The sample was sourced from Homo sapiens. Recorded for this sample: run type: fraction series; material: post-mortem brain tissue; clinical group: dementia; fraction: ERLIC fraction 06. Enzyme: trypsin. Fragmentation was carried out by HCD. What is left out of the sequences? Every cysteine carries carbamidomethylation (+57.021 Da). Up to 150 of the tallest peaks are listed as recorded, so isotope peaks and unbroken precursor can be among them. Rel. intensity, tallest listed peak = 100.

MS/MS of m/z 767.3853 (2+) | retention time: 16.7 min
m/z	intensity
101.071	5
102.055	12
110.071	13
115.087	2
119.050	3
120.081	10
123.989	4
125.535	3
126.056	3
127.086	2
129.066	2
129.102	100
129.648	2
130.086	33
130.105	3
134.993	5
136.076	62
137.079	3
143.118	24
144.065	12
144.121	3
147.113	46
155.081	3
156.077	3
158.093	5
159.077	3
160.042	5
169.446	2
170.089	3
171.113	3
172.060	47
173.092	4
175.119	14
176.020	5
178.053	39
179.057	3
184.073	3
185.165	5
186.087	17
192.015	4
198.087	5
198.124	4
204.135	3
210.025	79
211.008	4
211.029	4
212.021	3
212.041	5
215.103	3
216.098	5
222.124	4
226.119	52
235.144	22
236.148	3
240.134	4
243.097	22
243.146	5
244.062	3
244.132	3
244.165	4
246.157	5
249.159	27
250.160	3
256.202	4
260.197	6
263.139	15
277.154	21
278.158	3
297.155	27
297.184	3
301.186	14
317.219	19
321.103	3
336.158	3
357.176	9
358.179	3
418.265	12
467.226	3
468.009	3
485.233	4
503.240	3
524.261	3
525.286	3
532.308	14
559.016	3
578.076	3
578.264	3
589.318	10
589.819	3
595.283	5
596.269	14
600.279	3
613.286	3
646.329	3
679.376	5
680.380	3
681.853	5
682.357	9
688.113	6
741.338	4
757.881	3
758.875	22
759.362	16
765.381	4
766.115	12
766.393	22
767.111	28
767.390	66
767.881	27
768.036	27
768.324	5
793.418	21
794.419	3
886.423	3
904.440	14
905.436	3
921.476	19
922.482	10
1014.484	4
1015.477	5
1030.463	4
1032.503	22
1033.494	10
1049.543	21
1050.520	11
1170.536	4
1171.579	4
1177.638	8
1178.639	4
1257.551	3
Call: [Acetyl]-EANKQQNFNTGIK (99%)
Mods: acetylation on the N-terminus
Calculated mass: 1532.7583 Da
Error: -1.5 ppm
Explained intensity: 42%
Bonds covered: 12 of 12
Precursor neutral mass: 1532.756 Da
Annotation: 147.113 is y1, 260.197 is y2, 317.219 is y3, 418.265 is y4, 532.308 is y5, 679.376 is y6, 793.418 is y7, 921.476 is y8, 1049.543 is y9, 1177.638 is y10, 589.318 is y10(2+), 681.853 is y12(2+), 172.060 is b1, 243.097 is b2, 485.233 is b4, 613.286 is b5, 129.102 is y1-18, 130.086 is y1-17, 904.440 is y8-17, 1032.503 is y9-17, 467.226 is b4-18, 595.283 is b5-18, 596.269 is b5-17, 600.279 is b10-18(2+), 1257.551 is b11-17, 144.065 is a1, 215.103 is a2, 758.875 is p-17(2+), 767.390 is p(2+), 101.071 is Imm-Q, 102.055 is Imm-E, 120.081 is Imm-F, 130.105 is y1-18+i, 589.819 is y10(2+)+i, 680.380 is y6+i, 794.419 is y7+i, 905.436 is y8-17+i, 922.482 is y8+i, 1178.639 is y10+i